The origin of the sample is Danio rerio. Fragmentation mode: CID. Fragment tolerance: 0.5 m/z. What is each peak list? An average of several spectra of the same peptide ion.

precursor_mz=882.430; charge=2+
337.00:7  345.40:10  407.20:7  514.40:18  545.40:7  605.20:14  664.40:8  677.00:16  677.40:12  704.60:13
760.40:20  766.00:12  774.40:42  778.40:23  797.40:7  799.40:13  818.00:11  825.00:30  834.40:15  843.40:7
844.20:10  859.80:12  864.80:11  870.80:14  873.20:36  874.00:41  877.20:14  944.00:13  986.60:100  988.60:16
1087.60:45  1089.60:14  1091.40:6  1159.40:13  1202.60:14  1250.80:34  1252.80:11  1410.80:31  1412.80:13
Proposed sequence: DTHC[Carbamidomethyl]YTPNAVFIVAR
Chance of being right: 0.99
Could also be: none in contention
Mods: carbamidomethylation on C4; Chemical formula: C78H118N22O23S; Explained intensity: 60%; Order taken from the database: P7-A9, F11-I12, V13-R15
Fragment assignments: 345.40 y3; 514.40 b4; 605.20 y5; 677.00 b5; 704.60 y6; 760.40 b6-H2O; 774.40 y13²⁺; 778.40 b6; 825.00 y14²⁺; 873.20 parent-H2O²⁺; 986.60 y9; 1087.60 y10; 1159.40 b10; 1250.80 y11; 1410.80 y12